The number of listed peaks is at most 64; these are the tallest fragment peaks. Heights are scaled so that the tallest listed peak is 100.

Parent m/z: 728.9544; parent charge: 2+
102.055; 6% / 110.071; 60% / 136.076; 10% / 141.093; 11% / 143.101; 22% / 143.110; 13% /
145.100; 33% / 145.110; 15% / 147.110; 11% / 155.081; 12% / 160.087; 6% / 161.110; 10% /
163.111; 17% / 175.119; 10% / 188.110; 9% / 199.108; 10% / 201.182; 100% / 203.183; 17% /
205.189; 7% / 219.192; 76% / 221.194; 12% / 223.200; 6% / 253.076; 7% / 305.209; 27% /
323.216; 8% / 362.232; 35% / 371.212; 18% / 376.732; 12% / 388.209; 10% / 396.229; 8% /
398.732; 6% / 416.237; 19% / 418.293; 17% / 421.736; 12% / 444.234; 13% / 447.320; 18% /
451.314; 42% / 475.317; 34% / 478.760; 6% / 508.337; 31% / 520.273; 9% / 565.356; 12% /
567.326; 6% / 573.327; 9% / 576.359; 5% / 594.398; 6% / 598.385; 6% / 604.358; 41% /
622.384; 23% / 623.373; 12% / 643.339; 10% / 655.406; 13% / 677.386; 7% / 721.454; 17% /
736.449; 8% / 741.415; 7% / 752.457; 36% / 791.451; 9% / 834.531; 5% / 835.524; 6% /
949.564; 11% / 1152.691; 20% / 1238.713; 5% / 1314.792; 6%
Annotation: y1 +K[+304.2054] (451.31) | y2 +G (508.34) | y4 +ID (736.45) | y5 +V (835.52) | b1 +[+304.2054]-G (362.23) | b2 +L (475.32) | b3 +F (622.38) | b4 +V (721.45) | b5 +I (834.53) | b6 +D (949.56) | a2 (447.32) | tag ion (305.21)
Top hit: [+304.2054]-GLFVIDGK[+304.2054]
Confidence in the match: confident
Not ruled out: n/a
Mass error: +2.2 ppm
Backbone bonds with an ion: 7 of 7
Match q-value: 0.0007
Source protein: thioredoxin-dependent peroxiredoxin (C7M84_012084, D0FH89)
Position in protein: 128-135
Stretches of unproven order: none
Probably co-isolated: [+304.2054]-GLEHTGGTLDK[+304.2054]LESIPGFK[+304.2054], 4+, precursor 728.67. Ions: y2 (598.39) | b3 (604.36) | y3 (655.41) | b4 (741.42) | y4 (752.46)

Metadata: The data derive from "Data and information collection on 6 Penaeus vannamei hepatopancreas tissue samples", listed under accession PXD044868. The sample comes from Penaeus vannamei. Experimental condition: material: hepatopancreas; treatment: white spot syndrome virus infection; time: 12 h post infection. Proteolysis was carried out with trypsin. Analysis was carried out on Q Exactive HF.